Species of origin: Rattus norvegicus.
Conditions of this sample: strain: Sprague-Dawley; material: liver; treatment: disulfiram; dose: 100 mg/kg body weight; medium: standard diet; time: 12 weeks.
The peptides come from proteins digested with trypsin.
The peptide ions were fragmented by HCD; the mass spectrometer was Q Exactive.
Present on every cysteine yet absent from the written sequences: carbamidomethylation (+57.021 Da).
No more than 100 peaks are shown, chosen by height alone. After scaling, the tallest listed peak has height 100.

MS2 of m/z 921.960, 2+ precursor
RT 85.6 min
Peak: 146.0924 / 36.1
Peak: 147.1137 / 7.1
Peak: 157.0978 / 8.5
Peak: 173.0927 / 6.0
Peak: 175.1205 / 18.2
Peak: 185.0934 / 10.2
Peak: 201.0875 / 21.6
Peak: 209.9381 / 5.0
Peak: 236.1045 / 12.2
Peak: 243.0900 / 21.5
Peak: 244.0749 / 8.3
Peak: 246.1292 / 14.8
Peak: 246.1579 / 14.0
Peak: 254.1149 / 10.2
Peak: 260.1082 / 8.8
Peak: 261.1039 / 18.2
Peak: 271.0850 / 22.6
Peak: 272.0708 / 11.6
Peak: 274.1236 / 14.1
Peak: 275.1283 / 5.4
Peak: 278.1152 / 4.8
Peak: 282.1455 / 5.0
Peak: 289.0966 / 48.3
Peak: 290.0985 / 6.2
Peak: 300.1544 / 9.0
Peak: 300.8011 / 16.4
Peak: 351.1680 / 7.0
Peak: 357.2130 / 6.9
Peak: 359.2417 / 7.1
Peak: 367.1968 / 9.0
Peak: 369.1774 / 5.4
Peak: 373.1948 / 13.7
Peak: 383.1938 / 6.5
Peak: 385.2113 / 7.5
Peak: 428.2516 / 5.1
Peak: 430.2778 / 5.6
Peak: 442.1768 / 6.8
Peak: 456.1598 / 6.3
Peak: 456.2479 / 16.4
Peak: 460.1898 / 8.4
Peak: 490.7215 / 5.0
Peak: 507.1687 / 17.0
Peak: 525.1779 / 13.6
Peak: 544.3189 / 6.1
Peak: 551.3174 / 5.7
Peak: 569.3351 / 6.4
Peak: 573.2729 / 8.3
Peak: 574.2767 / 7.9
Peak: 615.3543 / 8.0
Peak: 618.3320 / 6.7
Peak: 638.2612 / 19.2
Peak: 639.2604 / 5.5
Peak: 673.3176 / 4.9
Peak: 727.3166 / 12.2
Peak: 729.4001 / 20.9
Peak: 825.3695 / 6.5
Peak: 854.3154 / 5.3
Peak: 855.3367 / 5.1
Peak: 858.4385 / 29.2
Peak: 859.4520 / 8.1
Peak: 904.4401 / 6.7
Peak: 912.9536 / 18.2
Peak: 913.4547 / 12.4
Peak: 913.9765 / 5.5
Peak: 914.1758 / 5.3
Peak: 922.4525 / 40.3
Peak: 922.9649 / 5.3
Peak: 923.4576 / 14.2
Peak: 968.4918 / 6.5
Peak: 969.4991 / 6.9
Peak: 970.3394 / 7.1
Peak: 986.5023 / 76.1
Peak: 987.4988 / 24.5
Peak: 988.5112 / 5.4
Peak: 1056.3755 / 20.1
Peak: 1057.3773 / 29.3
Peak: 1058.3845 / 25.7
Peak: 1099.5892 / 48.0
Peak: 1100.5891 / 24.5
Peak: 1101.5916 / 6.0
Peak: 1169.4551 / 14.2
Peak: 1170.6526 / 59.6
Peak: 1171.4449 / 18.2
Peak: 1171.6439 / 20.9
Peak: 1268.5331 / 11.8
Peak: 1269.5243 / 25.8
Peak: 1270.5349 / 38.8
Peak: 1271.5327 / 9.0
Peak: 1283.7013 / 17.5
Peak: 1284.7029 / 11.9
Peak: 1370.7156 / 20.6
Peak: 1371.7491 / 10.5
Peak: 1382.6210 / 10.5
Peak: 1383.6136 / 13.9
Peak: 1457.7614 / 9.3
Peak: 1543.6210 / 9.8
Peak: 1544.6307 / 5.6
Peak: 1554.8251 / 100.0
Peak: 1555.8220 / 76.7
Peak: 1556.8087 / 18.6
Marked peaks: int PS-28 157.10 | y1 175.12 | int PS 185.09 | y2 246.16 | a2 261.10 | b2-18 271.09 | b2-17 272.07 | b2 289.10 | b2 13C 290.10 | y3 359.24 | int PSSL 385.21 | y4 430.28 | b4-17 456.16 | int PSSLA 456.25 | y5 544.32 | y6 615.35 | b7-17 727.32 | y7 729.40 | y8 858.44 | precursor-18^2+ 912.95 | precursor-18^2+ 13C 913.45 | y9-18 968.49 | y9-18 13C 969.50 | y9 986.50 | y9 13C 987.50 | y10 1099.59 | y10 13C 1100.59 | y10 13C2 1101.59 | y12 1283.70 | y12 13C 1284.70 | y13 1370.72 | y14 1457.76 | y15 1554.83 | y15 13C 1555.82
Call: QCPSSLAIQENANALAR - 0.99
Bond coverage: 14 of 16 | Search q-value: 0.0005 | Protein match: Fructose-bisphosphate aldolase B (Aldob, P00884) | Protein positions: 157-173 | Species: Rattus norvegicus | Residues whose order the peaks leave open: Q1-C2, L6-A7